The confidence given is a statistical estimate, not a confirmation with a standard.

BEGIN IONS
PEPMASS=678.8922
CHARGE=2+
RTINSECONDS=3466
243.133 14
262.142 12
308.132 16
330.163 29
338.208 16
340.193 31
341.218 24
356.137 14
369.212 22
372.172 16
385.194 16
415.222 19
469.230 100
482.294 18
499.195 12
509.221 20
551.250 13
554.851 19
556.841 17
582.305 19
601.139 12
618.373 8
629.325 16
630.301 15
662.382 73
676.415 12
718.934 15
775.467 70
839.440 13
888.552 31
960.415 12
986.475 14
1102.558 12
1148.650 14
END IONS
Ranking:
* (+26.02)-LAEELLPSAIFK	40%
* none of these	60%
Measured neutral mass: 1355.770 Da
Peak annotations:
469.230 b4+
662.382 y6+
775.467 y7+
340.193 b3+
888.552 y8+
369.212 LPSA internal
582.305 b5+
372.172 EEL internal
243.133 EL internal

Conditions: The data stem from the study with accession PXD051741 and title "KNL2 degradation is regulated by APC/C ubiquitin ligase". Organism(s): Arabidopsis thaliana. Digestion: trypsin. The measurements were made on maXis.